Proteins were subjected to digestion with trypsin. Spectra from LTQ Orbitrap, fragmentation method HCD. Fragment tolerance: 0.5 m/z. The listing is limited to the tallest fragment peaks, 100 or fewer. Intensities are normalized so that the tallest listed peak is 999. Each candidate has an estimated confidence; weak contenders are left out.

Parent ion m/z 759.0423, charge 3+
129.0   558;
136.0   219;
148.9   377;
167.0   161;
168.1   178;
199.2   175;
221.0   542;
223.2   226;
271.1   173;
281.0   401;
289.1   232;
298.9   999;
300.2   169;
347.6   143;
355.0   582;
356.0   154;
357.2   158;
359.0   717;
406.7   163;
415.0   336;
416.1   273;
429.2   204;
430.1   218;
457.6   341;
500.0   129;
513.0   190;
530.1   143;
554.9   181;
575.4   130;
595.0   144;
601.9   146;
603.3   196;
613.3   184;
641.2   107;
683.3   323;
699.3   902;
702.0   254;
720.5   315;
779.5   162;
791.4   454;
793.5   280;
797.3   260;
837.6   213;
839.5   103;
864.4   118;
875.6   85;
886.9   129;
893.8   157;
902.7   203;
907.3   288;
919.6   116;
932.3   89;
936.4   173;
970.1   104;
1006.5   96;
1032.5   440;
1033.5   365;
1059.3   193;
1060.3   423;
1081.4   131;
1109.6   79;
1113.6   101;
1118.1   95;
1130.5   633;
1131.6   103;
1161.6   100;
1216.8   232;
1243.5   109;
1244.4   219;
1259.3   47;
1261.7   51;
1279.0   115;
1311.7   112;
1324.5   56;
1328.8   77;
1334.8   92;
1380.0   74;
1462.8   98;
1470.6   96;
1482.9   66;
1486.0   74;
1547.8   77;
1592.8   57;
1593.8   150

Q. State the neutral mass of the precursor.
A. M = (m/z − 1.00728) × 3 = 2274.105 Da.

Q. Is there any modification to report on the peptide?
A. Yes. Modification(s): carbamidomethylation on C18.

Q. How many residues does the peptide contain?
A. The peptide is 21 residues long.

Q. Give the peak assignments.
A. 720.5 (y6), 791.4 (y7 +A), 919.6 (y8 +Q), 1032.5 (y9 +I), 1216.8 (y11 +AI), 1592.8 (y15), 1081.4 (y20++), 271.1 (b2 +NR), 136.0 (b2++), 683.3 (b6), 797.3 (b8 +GG), 1059.3 (b10 +FD), 530.1 (b10++), 1130.5 (b11 +A), 1243.5 (b12 +I), 129.0 (y1-H2O), 779.5 (b8-H2O), 613.3 (b12-H2O++), 1033.5 (y9 13C), 1131.6 (b11 13C)

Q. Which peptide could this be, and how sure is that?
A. NRDAPEGGFDAIIQAAVC(+57.02)KDK 0.99

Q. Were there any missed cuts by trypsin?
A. The number of missed sites is 2: after R2 and K19.

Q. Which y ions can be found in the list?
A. y6, y7, y8, y9, y11, y15 and y20.